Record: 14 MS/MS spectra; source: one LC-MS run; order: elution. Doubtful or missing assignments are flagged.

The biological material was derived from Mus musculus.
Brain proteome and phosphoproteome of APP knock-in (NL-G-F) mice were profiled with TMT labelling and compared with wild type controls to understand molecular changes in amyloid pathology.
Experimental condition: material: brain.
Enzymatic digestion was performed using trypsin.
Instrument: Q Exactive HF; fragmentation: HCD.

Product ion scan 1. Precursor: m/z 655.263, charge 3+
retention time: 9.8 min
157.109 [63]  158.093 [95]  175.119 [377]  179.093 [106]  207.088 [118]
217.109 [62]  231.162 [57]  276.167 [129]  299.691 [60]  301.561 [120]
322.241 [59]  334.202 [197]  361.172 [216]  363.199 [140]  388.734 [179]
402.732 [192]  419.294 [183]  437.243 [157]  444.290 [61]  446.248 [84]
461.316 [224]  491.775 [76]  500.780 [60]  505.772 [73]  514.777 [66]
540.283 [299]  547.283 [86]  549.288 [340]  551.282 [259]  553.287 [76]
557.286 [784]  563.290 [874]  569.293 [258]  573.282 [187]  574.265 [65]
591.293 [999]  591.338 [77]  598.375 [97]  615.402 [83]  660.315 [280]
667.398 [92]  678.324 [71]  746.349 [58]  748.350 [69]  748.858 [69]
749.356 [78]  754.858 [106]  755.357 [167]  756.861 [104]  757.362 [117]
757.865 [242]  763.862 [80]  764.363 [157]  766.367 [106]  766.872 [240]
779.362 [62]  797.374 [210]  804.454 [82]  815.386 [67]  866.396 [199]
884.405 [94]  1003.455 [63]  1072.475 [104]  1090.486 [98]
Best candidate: unidentified

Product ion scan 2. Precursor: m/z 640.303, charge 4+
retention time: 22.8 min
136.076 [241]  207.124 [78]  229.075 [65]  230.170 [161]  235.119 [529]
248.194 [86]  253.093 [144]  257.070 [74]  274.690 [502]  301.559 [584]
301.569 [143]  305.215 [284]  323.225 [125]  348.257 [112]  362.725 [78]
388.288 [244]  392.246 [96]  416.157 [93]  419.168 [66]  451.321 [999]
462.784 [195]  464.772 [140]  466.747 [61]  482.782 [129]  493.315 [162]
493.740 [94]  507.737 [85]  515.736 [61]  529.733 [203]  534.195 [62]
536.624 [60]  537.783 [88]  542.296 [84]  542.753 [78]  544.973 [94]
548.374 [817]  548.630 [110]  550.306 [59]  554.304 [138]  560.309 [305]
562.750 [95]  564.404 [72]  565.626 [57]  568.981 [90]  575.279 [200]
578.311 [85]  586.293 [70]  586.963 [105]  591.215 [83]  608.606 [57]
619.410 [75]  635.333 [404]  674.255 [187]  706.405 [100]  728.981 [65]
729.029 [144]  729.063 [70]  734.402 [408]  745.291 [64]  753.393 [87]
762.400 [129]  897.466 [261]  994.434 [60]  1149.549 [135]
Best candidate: (tmtpro)-SEGGVYHDPHS(ph)DDGTAPK(tmtpro) via the M+1 peak, probability 75%; (tmtpro)-SEGGVYHDPHSDDGT(ph)APK(tmtpro) via the M+1 peak, probability 20%
The site of the modification is ambiguous.
Taxon: Mus musculus
Peak identities (top candidate): 451.321 (y1) | 548.374 (y2) | 235.119 (internal PH) | 274.690 (y2²⁺) | 734.402 (b5) | 635.333 (b4) | 305.215 (intact tag) | 897.466 (b6) | 136.076 (imm. Y) | 575.279 (b8²⁺) | 253.093 (internal HD) | 1149.549 (b8) | 706.405 (a5) | 392.246 (b1) | 416.157 (internal YHD) | 578.311 (b3) | 207.124 (internal PH-CO) | 619.410 (y3) | 608.606 (y13³⁺)

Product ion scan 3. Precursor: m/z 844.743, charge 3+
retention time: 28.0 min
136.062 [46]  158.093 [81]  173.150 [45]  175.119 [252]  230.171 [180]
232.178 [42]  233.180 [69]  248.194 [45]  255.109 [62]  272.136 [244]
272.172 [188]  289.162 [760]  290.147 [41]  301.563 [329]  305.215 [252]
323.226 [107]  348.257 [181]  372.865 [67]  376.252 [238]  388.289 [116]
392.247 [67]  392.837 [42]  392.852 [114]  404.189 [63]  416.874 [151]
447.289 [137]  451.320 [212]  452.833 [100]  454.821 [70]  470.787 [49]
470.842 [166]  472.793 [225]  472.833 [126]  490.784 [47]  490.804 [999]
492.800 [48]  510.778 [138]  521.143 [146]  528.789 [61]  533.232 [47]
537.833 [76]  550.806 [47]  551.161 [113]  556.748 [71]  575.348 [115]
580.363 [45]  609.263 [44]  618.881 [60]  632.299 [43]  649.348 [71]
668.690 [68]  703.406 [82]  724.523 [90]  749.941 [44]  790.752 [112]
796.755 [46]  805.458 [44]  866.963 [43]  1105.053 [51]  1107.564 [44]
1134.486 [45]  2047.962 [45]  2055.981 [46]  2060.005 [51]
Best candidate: (tmtpro)-AAQQTK(tmtpro)GSY(ph)M(ox)EVEDNR via the M+1 peak, probability 55%; (tmtpro)-AAQQTK(tmtpro)GS(ph)YM(ox)EVEDNR via the M+1 peak, probability 40%
The site of the modification is ambiguous.
Taxon: Mus musculus
Peak identities (top candidate): 289.162 (y2) | 305.215 (intact tag) | 175.119 (y1) | 272.136 (y2-NH3) | 376.252 (b1) | 348.257 (a1) | 447.289 (b2) | 575.348 (b3) | 703.406 (b4) | 158.093 (y1-NH3) | 404.189 (y3) | 618.881 (b6²⁺) | 533.232 (y4) | 632.299 (y5)

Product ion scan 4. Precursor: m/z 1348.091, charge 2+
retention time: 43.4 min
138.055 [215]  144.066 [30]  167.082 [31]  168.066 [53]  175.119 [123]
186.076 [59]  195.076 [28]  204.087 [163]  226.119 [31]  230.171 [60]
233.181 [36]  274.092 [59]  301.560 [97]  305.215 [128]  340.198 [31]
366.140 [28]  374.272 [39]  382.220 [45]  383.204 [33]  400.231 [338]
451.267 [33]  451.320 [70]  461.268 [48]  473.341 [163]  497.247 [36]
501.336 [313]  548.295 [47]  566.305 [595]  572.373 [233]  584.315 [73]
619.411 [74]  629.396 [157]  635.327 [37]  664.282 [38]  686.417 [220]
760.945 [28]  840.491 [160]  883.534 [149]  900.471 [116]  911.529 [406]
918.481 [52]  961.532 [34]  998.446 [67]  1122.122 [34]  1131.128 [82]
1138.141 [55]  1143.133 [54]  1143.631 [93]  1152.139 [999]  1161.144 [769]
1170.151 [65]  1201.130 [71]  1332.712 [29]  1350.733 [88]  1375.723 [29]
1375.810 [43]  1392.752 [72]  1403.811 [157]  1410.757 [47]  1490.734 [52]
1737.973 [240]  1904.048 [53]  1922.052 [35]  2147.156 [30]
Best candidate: [+304.2071]-AGDSADM[+15.9949]S[+79.9663]PC[+58.0055]RS[+79.9663]PTTPRHLR via the M+2 peak, probability 15%; [+304.2071]-AGDSADM[+15.9949]S[+79.9663]PC[+58.0055]RSPTT[+79.9663]PRHLR via the M+2 peak, probability 15%; [+304.2071]-AGDSADM[+15.9949]SPC[+58.0055]RS[+79.9663]PTT[+79.9663]PRHLR via the M+2 peak, probability 15%; none of these, probability 55%
The site of the modification is ambiguous.
Peak identities (top candidate): 305.215 (intact tag) | 175.119 (y1) | 548.295 (b3) | 635.327 (b4)

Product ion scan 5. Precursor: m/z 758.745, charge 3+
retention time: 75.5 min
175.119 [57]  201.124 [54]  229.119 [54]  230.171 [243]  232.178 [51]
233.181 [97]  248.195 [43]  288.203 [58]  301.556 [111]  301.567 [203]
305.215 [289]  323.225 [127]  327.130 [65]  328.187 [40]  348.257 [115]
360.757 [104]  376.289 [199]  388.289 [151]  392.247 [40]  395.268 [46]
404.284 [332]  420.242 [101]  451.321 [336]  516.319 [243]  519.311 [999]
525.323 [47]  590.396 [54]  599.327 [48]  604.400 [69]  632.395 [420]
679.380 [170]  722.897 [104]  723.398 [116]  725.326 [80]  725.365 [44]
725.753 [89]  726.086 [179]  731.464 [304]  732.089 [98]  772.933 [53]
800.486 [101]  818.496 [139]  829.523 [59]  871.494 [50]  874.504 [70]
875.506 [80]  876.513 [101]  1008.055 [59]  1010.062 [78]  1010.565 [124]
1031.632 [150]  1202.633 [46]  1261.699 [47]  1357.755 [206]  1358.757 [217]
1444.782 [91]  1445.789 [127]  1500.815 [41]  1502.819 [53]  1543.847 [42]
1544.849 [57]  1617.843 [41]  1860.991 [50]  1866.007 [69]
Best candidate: (tmtpro)-VDIVSPGGDNAGS(ph)LRK(tmtpro) via the M+1 peak, probability 99%
Calculated monoisotopic mass: 2272.2074 Da; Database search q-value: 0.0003; Taxon: Mus musculus; Residues whose order the peaks leave open: P6-S13, L14-R15
Peak identities: 519.311 (b2) | 632.395 (b3) | 451.321 (y1) | 404.284 (b1) | 731.464 (b4) | 305.215 (intact tag) | 516.319 (y7-H3PO4²⁺) | 1358.757 (y11-H3PO4 isotope) | 1357.755 (y11-H3PO4) | 376.289 (a1) | 726.086 (parent-H3PO4³⁺ isotope) | 679.380 (y11-H3PO4²⁺) | 1031.632 (y7-H3PO4) | 818.496 (b5) | 1445.789 (y12-H3PO4 isotope) | 723.398 (y12-H3PO4²⁺ isotope) | 360.757 (y3²⁺) | 722.897 (y12-H3PO4²⁺) | 800.486 (b5-H2O) | 1444.782 (y12-H3PO4) | 725.753 (parent-H3PO4³⁺) | 604.400 (a3) | 327.130 (internal PGGD) | 1544.849 (y13-H3PO4 isotope) | 201.124 (internal DI-CO) | 590.396 (y2-NH3) | 229.119 (internal DI) | 395.268 (y4-H3PO4²⁺) | 1543.847 (y13-H3PO4) | 328.187 (internal DIV)

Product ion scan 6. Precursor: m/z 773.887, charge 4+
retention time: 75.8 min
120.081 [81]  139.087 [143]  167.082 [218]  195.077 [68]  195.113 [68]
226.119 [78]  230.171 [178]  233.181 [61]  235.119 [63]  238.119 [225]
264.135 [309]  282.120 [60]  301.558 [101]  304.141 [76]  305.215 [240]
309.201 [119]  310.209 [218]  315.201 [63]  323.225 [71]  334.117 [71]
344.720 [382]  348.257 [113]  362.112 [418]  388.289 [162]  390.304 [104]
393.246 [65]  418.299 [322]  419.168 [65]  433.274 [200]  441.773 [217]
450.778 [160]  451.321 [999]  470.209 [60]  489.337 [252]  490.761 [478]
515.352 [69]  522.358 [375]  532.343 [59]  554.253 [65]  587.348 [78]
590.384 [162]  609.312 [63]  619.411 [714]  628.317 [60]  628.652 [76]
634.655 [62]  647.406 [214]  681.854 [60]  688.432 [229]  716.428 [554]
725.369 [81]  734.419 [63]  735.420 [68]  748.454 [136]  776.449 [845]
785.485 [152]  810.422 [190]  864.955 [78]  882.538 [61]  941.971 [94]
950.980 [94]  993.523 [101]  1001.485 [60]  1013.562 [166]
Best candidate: (tmtpro)-LATGEPAS(ph)PHDSLGHSGLPPS(ph)PAK(tmtpro) via the M+1 peak, probability 98%
Calculated monoisotopic mass: 3090.5074 Da; Taxon: Mus musculus; Residues whose order the peaks leave open: P6-P9, H10-L18, P19-S21
Peak identities: 451.321 (y1) | 776.449 (b5) | 619.411 (y3) | 490.761 (y6²⁺) | 362.112 (internal PPS(ph)) | 344.720 (y4-H3PO4²⁺) | 522.358 (y2) | 418.299 (b1) | 489.337 (b2) | 305.215 (intact tag) | 688.432 (y4-H3PO4) | 310.209 (y3²⁺) | 441.773 (y6-H3PO4²⁺) | 647.406 (b4) | 810.422 (b14-H3PO4²⁺) | 1013.562 (b8-H3PO4) | 590.384 (b3) | 785.485 (y5-H3PO4) | 748.454 (a5) | 390.304 (a1) | 950.980 (b17-H3PO4²⁺) | 725.369 (b12-H3PO4²⁺) | 628.652 (y15³⁺) | 195.113 (internal PP) | 393.246 (y5-H3PO4²⁺) | 235.119 (internal PH) | 882.538 (y6-H3PO4) | 681.854 (b11-H3PO4²⁺) | 282.120 (internal GHS)

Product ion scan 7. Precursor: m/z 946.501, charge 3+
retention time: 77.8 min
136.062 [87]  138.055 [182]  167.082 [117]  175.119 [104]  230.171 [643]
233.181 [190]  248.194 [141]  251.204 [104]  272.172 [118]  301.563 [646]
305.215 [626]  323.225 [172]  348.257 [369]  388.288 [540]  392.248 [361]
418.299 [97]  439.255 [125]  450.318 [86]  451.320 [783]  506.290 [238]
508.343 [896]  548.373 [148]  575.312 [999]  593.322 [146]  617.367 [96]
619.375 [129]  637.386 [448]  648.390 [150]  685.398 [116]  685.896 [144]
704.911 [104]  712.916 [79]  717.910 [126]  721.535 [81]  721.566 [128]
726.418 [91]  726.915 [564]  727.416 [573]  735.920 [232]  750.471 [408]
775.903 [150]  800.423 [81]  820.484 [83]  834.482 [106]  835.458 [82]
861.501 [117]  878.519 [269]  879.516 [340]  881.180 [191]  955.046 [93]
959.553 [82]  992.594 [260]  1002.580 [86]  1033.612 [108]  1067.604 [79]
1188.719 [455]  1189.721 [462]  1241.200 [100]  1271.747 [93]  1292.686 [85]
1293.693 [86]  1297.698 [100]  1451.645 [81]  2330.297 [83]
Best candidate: (tmtpro)-SNS(ph)PQK(tmtpro)HT(ph)PVLELEGK(tmtpro) via the M+1 peak, probability 99%
Calculated monoisotopic mass: 2835.4755 Da; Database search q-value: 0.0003; Taxon: Mus musculus; Residues whose order the peaks leave open: S3-T8, P9-V10
Peak identities: 575.312 (b3-H3PO4) | 508.343 (y2) | 451.320 (y1) | 305.215 (intact tag) | 1189.721 (y8 isotope) | 1188.719 (y8) | 637.386 (y3) | 750.471 (y4) | 392.248 (b1) | 879.516 (y5) | 992.594 (y6) | 506.290 (b2) | 775.903 (b8-H3PO4²⁺) | 685.896 (b7-H3PO4²⁺ isotope) | 619.375 (y3-H2O) | 439.255 (internal PVLE) | 861.501 (y5-H2O) | 685.398 (b7-H3PO4²⁺) | 1033.612 (y13-H3PO4²⁺) | 704.911 (y10-H3PO4²⁺) | 1271.747 (y9-H3PO4) | 800.423 (b5-H3PO4)

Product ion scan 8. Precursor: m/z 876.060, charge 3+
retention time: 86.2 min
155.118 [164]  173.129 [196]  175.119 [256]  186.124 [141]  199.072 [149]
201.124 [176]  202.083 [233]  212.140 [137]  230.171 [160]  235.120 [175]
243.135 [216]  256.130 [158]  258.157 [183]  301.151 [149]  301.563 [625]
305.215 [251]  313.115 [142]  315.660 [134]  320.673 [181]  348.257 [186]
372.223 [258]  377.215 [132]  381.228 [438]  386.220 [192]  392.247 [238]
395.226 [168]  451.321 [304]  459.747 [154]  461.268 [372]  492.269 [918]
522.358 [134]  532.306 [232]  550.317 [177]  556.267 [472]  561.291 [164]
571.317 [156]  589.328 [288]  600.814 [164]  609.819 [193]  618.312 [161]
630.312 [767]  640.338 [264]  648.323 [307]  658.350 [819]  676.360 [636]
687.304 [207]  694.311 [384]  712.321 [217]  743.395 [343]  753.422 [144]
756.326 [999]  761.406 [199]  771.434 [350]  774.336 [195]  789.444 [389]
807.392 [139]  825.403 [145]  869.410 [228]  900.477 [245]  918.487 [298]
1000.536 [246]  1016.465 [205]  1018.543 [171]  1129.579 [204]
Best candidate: (tmtpro)-SS(ph)AGSLESNVEGSIISS(ph)PHM(ox)R via the M+1 peak, probability 75%; (tmtpro)-SS(ph)AGSLESNVEGSIIS(ph)SPHM(ox)R via the M+1 peak, probability 10%; (tmtpro)-S(ph)SAGSLESNVEGSIISS(ph)PHM(ox)R via the M+1 peak, probability 5%
The site of the modification is ambiguous.
Taxon: Mus musculus
Peak identities (top candidate): 756.326 (b5-H2O) | 492.269 (y4-CH4SO) | 676.360 (b5-H3PO4) | 556.267 (y4) | 789.444 (b6-H3PO4) | 461.268 (b2-H3PO4) | 918.487 (b7-H3PO4) | 589.328 (b4-H3PO4) | 175.119 (y1) | 305.215 (intact tag) | 392.247 (b1) | 532.306 (b3-H3PO4) | 869.410 (b6-H2O) | 712.321 (y6-H3PO4) | 687.304 (b4) | 1016.465 (b7) | 774.336 (b5) | 258.157 (y2-CH4SO) | 301.151 (internal SNV) | 825.403 (y7-H3PO4)

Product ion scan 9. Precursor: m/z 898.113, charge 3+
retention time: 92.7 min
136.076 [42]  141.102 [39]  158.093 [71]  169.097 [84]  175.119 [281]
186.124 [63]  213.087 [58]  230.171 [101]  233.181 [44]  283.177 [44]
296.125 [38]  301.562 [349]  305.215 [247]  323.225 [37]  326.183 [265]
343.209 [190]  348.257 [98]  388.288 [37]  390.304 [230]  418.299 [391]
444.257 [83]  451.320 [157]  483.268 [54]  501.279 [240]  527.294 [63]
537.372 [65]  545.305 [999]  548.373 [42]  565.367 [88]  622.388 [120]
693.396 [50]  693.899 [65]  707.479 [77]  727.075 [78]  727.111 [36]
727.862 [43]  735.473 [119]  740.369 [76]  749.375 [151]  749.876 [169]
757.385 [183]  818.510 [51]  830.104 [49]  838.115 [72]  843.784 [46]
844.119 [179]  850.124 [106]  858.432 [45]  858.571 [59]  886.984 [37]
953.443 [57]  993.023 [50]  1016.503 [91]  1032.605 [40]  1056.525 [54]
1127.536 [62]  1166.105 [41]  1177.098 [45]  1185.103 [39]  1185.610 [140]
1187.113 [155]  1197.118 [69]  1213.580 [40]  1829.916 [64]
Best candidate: (tmtpro)-IFGLM(ox)VDRQS(ph)QGTTPDTTPAR via the M+1 peak, probability 98%
Calculated monoisotopic mass: 2690.3060 Da; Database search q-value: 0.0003; Taxon: Mus musculus; Residues whose order the peaks leave open: M5-Q11, G12-T13, P15-D16, P19-A20
Peak identities: 545.305 (y5) | 418.299 (b1) | 175.119 (y1) | 326.183 (y3-NH3) | 305.215 (intact tag) | 390.304 (a1) | 343.209 (y3) | 757.385 (y7) | 749.876 (y14-H3PO4²⁺ isotope) | 749.375 (y14-H3PO4²⁺) | 622.388 (b3) | 735.473 (b4) | 1016.503 (y10) | 565.367 (b2) | 169.097 (internal PA) | 444.257 (y4) | 707.479 (a4) | 158.093 (y1-NH3) | 537.372 (a2) | 527.294 (y5-H2O) | 1127.536 (y11-NH3) | 213.087 (internal PD) | 818.510 (b5-CH4SO) | 858.432 (y8) | 1213.580 (y12-H3PO4) | 1032.605 (b7-CH4SO) | 141.102 (internal PA-CO)

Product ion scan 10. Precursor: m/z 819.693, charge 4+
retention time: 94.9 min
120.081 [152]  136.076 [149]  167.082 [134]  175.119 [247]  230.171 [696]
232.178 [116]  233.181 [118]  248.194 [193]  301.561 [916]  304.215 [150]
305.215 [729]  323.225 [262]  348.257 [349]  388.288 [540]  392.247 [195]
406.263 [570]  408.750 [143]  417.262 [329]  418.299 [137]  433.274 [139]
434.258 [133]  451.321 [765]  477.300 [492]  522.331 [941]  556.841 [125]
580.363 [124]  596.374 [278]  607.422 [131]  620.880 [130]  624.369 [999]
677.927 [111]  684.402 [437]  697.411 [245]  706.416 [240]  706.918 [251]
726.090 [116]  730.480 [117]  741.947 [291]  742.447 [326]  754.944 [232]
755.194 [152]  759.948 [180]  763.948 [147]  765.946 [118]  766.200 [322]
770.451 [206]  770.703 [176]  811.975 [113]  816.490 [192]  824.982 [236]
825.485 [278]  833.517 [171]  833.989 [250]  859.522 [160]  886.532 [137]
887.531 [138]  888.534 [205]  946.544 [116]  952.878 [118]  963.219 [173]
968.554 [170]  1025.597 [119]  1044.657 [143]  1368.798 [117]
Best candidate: (tmtpro)-TAFPSK(tmtpro)LETT(ph)PTTS(ph)PLPERK(tmtpro) via the M+2 peak, probability 70%; (tmtpro)-TAFPSK(tmtpro)LET(ph)TPTTS(ph)PLPERK(tmtpro) via the M+2 peak, probability 15%
The site of the modification is ambiguous.
Taxon: Mus musculus
Peak identities (top candidate): 624.369 (b3) | 522.331 (y6²⁺) | 451.321 (y1) | 305.215 (intact tag) | 406.263 (b1) | 477.300 (b2) | 417.262 (y4²⁺) | 742.447 (b8²⁺ isotope) | 741.947 (b8²⁺) | 596.374 (a3) | 706.918 (y10-H3PO4²⁺ isotope) | 833.989 (b10-H3PO4²⁺) | 706.416 (y10-H3PO4²⁺) | 816.490 (y4-NH3) | 833.517 (y4) | 859.522 (internal PSK(tmtpro)LE) | 120.081 (imm. F) | 304.215 (y2²⁺) | 408.750 (y4-NH3²⁺) | 607.422 (y2) | 620.880 (b6²⁺) | 556.841 (y7-H3PO4²⁺) | 730.480 (internal PSK(tmtpro)L)

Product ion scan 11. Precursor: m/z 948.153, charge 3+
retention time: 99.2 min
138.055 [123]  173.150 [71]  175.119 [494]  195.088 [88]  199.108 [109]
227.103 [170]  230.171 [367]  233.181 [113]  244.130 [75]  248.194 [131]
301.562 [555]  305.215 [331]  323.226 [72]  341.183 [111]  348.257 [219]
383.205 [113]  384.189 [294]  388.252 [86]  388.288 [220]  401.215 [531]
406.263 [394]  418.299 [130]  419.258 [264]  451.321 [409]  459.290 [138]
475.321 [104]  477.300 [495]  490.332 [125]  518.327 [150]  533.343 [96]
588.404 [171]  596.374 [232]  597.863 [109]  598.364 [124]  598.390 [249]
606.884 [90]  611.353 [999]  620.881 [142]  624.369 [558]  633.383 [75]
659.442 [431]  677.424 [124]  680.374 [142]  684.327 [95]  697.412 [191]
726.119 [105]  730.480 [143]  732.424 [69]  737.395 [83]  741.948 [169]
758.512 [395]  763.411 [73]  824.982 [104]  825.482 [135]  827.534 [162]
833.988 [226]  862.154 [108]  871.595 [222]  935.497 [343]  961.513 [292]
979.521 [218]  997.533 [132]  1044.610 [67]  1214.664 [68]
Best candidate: (tmtpro)-TAFPSK(tmtpro)LETT(ph)PTTS(ph)PLPER via the M+1 peak, probability 65%; (tmtpro)-TAFPSK(tmtpro)LET(ph)TPTTS(ph)PLPER via the M+1 peak, probability 30%
The site of the modification is ambiguous.
Taxon: Mus musculus
Peak identities (top candidate): 611.353 (y5) | 624.369 (b3) | 401.215 (y3) | 477.300 (b2) | 175.119 (y1) | 406.263 (b1) | 305.215 (intact tag) | 384.189 (y3-NH3) | 596.374 (a3) | 833.988 (b10-H3PO4²⁺) | 979.521 (y9-H3PO4) | 741.948 (b8²⁺) | 730.480 (internal PSK(tmtpro)L) | 620.881 (b6²⁺) | 680.374 (y6-H3PO4) | 459.290 (b2-H2O) | 677.424 (b7²⁺) | 383.205 (y3-H2O)

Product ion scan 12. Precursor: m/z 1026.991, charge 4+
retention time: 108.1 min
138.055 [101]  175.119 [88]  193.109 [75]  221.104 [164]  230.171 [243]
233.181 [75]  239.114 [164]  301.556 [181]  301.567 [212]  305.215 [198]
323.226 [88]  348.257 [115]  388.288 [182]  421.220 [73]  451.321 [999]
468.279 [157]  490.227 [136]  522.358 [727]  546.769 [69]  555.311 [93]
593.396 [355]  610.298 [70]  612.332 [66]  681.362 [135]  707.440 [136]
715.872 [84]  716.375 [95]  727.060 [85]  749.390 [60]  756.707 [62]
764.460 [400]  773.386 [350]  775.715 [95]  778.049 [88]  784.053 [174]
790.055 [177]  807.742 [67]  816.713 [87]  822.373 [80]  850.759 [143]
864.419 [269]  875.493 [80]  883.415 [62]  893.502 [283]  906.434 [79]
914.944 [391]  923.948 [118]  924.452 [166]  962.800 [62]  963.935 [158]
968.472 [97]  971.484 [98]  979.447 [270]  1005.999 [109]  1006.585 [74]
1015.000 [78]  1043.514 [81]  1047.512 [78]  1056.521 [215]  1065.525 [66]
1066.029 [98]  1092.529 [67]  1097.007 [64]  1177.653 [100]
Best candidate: (tmtpro)-YSGHDDLIRS(ph)DVS(ph)DISTHTVTYGNIEGNAAK(tmtpro) via the M+1 peak, probability 50%; (tmtpro)-YSGHDDLIRS(ph)DVSDIS(ph)THTVTYGNIEGNAAK(tmtpro) via the M+1 peak, probability 20%; (tmtpro)-YSGHDDLIRS(ph)DVSDIST(ph)HTVTYGNIEGNAAK(tmtpro) via the M+1 peak, probability 10%; (tmtpro)-YSGHDDLIRS(ph)DVSDISTHT(ph)VTYGNIEGNAAK(tmtpro) via the M+1 peak, probability 10%; none of these, probability 10%
The site of the modification is ambiguous.
Taxon: Mus musculus
Peak identities (top candidate): 451.321 (y1) | 522.358 (y2) | 764.460 (y5) | 593.396 (y3) | 773.386 (b11-H3PO4²⁺) | 893.502 (y6) | 979.447 (b6) | 864.419 (b5) | 305.215 (intact tag) | 239.114 (internal TH) | 221.104 (internal TH-H2O) | 963.935 (b14-H3PO4²⁺) | 468.279 (b1) | 490.227 (b6²⁺) | 707.440 (y4) | 681.362 (b9²⁺) | 1177.653 (y9) | 716.375 (b10-H3PO4²⁺ isotope) | 555.311 (b2) | 715.872 (b10-H3PO4²⁺) | 822.373 (b11²⁺) | 875.493 (y6-H2O) | 1006.585 (y7) | 546.769 (b7²⁺) | 1092.529 (b7) | 612.332 (b3) | 749.390 (b4)

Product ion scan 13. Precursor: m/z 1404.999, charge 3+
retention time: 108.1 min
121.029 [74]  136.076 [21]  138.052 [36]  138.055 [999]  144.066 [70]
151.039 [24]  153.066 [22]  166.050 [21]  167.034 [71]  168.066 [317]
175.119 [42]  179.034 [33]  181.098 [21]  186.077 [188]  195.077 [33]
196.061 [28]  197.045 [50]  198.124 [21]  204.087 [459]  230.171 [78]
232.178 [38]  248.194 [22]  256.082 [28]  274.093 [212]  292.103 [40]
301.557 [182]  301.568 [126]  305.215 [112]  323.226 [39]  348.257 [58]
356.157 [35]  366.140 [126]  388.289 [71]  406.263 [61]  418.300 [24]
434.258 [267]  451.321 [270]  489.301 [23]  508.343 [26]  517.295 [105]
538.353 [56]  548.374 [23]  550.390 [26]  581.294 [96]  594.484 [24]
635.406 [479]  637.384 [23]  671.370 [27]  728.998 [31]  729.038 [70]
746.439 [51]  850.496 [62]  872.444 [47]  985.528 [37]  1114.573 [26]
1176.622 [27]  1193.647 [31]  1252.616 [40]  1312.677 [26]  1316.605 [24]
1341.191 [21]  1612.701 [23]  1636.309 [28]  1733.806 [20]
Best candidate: (tmtpro)-EM(ox)PGS(ph)NIESS(ph)PEVEERPAVLSALDQSQSQPSK(tmtpro) via the M+2 peak, probability 35%; (tmtpro)-EM(ox)PGS(ph)NIESSPEVEERPAVLS(ph)ALDQSQSQPSK(tmtpro) via the M+2 peak, probability 15%; (tmtpro)-EM(ox)PGSNIESS(ph)PEVEERPAVLS(ph)ALDQSQSQPSK(tmtpro) via the M+2 peak, probability 15%; (tmtpro)-EM(ox)PGS(ph)NIES(ph)SPEVEERPAVLSALDQSQSQPSK(tmtpro) via the M+2 peak, probability 10%; none of these, probability 25%
The site of the modification is ambiguous.
Peak identities (top candidate): 635.406 (y3) | 451.321 (y1) | 434.258 (b1) | 305.215 (intact tag) | 517.295 (b2-CH4SO) | 581.294 (b2) | 850.496 (y5) | 406.263 (a1) | 538.353 (y2) | 746.439 (y4-NH3) | 1193.647 (y8) | 1176.622 (y8-NH3) | 671.370 (b4-CH4SO)

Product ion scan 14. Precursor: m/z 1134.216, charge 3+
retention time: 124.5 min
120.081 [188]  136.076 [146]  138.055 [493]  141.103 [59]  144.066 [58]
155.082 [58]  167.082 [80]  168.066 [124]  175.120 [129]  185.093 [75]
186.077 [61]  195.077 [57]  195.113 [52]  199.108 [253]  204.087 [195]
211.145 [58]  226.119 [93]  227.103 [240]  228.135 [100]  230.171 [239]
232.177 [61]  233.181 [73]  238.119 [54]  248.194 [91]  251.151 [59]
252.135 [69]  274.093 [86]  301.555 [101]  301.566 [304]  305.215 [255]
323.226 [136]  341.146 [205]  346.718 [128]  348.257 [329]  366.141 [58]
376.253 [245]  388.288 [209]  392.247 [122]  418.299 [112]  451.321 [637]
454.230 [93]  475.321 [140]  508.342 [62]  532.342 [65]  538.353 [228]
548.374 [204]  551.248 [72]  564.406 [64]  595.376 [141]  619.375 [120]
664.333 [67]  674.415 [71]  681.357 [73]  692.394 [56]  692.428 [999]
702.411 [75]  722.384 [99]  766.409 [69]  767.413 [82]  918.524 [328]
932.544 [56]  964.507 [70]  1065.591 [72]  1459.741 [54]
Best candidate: (tmtpro)-AVGSM(ox)PTAGS(ph)AGS(ph)VPENLNLFPEPGSK(tmtpro) via the M+2 peak, probability 65%; (tmtpro)-AVGSM(ox)PT(ph)AGS(ph)AGSVPENLNLFPEPGSK(tmtpro) via the M+2 peak, probability 10%; (tmtpro)-AVGSM(ox)PT(ph)AGSAGS(ph)VPENLNLFPEPGSK(tmtpro) via the M+2 peak, probability 5%; none of these, probability 20%
The site of the modification is ambiguous.
Taxon: Mus musculus
Peak identities (top candidate): 692.428 (y4) | 451.321 (y1) | 348.257 (a1) | 918.524 (y6) | 305.215 (intact tag) | 199.108 (internal PT) | 376.253 (b1) | 227.103 (internal PE) | 538.353 (y2) | 341.146 (internal PEN) | 120.081 (imm. F) | 595.376 (y3) | 475.321 (b2) | 346.718 (y4²⁺) | 619.375 (b4) | 228.135 (internal NL) | 454.230 (internal PENL) | 767.413 (b5 isotope) | 702.411 (b5-CH4SO) | 681.357 (internal PENLNL) | 1065.591 (y7) | 674.415 (y4-H2O) | 964.507 (b7) | 766.409 (b5) | 532.342 (b3) | 155.082 (internal PG)